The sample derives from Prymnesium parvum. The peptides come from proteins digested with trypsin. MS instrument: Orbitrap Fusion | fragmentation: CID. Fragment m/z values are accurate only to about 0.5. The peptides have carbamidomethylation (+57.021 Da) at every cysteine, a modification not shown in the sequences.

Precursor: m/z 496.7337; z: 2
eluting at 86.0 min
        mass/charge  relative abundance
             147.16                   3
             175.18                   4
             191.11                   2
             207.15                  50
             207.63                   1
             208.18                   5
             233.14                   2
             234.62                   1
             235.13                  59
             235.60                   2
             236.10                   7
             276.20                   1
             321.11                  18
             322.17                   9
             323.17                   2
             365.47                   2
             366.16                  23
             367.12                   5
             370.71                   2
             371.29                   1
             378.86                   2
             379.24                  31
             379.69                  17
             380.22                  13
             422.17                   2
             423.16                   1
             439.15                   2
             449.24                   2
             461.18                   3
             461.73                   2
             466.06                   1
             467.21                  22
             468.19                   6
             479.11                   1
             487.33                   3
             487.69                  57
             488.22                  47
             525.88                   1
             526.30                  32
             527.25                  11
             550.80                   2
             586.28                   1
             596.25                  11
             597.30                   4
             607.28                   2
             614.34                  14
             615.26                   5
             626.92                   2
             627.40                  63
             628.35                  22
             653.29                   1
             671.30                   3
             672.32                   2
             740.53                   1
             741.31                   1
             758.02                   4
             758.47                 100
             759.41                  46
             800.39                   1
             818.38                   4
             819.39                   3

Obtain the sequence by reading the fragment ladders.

Precursor at m/z 496.7337 and 2+, hence neutral mass 991.453 Da.

y series, reading in from the C-terminus, initial value water plus a proton (19.018):
y1 175.18: +156.16 = R
y3 379.24: +204.06 = a gap that may be F + G, or G + M(+15.99) (this step gives no order)
y4 526.30: +147.06 = F
y5 627.40: +101.10 = T
y6 758.47: +131.07 = M
The whole peptide (MH+) lies 233.99 above the last y ion, matching a gap that may be A + Y, or F + S, or H + P, or M(+15.99) + S (this step gives no order)

From a start of one proton (1.007), the b ions read from the N-terminal end:
b2 235.13: +234.12 = a gap that may be A + Y, or F + S, or H + P, or M(+15.99) + S (this step gives no order)
b3 366.16: +131.03 = M
b4 467.21: +101.05 = T
b5 614.34: +147.13 = F
b6 671.30: +56.96 = G
b7 818.38: +147.08 = F
Last b -> MH+ - H2O (whole peptide): 156.07 = R

Partial sequence: <234.12>MTFGFR.

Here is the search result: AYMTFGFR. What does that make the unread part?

The gap of 234.12 is AY, calculated 234.100.
Peptide mass: 991.459 Da (calculated).

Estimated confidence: 0.99
Peak annotations: {"175.18": "y1+", "207.15": "a2+", "235.13": "b2+", "366.16": "b3+", "367.12": "b3+ isotope", "370.71": "y6-H2O++", "379.24": "y3+", "379.69": "y6++", "449.24": "b4-H2O+", "461.18": "y7++", "467.21": "b4+", "468.19": "b4+ isotope", "487.69": "parent-H2O++", "526.30": "y4+", "527.25": "y4+ isotope", "596.25": "b5-H2O+", "614.34": "b5+", "615.26": "b5+ isotope", "627.40": "y5+", "628.35": "y5+ isotope", "671.30": "b6+", "672.32": "b6+ isotope", "758.47": "y6+", "759.41": "y6+ isotope", "818.38": "b7+"}